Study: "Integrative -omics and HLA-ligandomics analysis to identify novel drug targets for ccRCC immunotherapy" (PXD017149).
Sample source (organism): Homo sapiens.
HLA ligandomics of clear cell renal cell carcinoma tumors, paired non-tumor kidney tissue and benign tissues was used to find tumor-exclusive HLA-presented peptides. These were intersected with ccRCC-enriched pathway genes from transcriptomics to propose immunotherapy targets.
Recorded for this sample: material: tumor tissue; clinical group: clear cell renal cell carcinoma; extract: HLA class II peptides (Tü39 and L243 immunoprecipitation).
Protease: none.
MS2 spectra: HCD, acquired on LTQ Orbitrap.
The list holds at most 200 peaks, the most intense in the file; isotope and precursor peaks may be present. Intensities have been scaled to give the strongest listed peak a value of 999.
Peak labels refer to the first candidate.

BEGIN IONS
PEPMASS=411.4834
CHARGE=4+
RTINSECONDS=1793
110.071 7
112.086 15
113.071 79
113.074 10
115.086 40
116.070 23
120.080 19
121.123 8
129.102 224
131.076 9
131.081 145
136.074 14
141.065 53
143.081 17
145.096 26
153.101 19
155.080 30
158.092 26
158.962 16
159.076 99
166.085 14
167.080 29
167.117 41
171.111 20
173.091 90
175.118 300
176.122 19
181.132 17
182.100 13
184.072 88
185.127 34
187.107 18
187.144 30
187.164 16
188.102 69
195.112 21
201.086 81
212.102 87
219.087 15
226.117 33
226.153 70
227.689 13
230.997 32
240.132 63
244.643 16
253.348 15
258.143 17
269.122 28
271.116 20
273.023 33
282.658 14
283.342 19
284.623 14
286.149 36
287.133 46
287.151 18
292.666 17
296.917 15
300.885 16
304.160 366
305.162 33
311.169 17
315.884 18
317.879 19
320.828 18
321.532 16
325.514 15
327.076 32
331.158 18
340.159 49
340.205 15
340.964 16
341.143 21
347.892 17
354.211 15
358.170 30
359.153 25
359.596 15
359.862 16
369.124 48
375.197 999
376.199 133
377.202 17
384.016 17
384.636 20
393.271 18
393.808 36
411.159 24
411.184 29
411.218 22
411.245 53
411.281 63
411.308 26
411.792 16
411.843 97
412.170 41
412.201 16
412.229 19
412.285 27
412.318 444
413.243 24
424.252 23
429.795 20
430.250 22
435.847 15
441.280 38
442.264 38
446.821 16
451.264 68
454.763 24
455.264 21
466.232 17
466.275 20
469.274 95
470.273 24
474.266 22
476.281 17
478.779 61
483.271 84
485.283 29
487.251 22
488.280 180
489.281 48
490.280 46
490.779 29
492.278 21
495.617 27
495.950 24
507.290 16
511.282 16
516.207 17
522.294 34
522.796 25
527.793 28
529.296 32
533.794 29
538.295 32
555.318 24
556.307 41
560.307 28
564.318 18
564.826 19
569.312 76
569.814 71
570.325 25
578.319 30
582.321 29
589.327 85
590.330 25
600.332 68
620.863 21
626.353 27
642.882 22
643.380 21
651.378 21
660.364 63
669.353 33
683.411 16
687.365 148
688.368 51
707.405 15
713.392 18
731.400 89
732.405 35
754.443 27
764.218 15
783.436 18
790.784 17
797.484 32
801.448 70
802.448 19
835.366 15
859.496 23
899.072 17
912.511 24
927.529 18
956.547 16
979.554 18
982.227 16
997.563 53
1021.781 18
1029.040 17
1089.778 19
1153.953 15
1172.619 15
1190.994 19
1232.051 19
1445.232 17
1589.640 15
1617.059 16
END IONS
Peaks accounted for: 175.118 is y1 +R | 304.160 is y2 +E | 375.197 is y3 +A | 188.102 is y3²⁺ | 488.280 is y4 +L | 244.643 is y4²⁺ | 589.327 is y5 +T | 660.364 is y6 +A | 731.400 is y7 +A | 859.496 is y8 +K | 430.250 is y8²⁺ | 956.547 is y9 +P | 478.779 is y9²⁺ | 522.294 is y10²⁺ +S | 642.882 is y12²⁺ +KL | 707.405 is y13²⁺ +E | 354.211 is y13⁴⁺ | 495.617 is y14³⁺ +A | 529.296 is y15³⁺ +T | 159.076 is b2 +GT | 359.153 is b4 +AE | 487.251 is b5 +K | 600.332 is b6 +L | 687.365 is b7 +S | 912.511 is b9 +PK | 492.278 is b10²⁺ +A | 527.793 is b11²⁺ +A | 578.319 is b12²⁺ +T | 158.092 is y1-NH3 | 286.149 is y2-H2O | 287.133 is y2-NH3 | 358.170 is y3-NH3 | 470.273 is y4-H2O | 713.392 is y7-H2O | 570.325 is y11-NH3²⁺ | 141.065 is b2-H2O | 212.102 is b3-H2O | 341.143 is b4-H2O | 582.321 is b6-H2O | 669.353 is b7-H2O | 483.271 is b10-H2O²⁺ | 569.312 is b12-H2O²⁺ | 626.353 is b13-NH3²⁺ | 131.081 is a2 | 331.158 is a4 | 115.086 is int AA-CO | 143.081 is int AA | 145.096 is int TA-CO | 155.080 is int TA-H2O | 173.091 is int TA | 185.127 is int LA | 201.086 is int AE | 226.153 is int PK | 240.132 is int EK-H2O | 258.143 is int EK | 442.264 is int AEKL | 469.274 is int PKAAT | 112.086 is immonium R-NH3 | 176.122 is y1 13C | 305.162 is y2 13C | 376.199 is y3 13C | 377.202 is y3 13C2 | 489.281 is y4 13C | 495.950 is y14³⁺ 13C | 522.796 is y10²⁺ 13C | 569.814 is b12-H2O²⁺ 13C | 590.330 is y5 13C | 643.380 is y12²⁺ 13C | 688.368 is b7 13C | 732.405 is y7 13C
Best candidate: GTAEKLSPKAATLAER (0.99)
Elemental formula: C70H123N21O24; Monoisotopic mass: 1641.9050 Da; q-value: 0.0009; Protein: Serpin H1 (SERPINH1, P50454); Observed mass: 1641.904 Da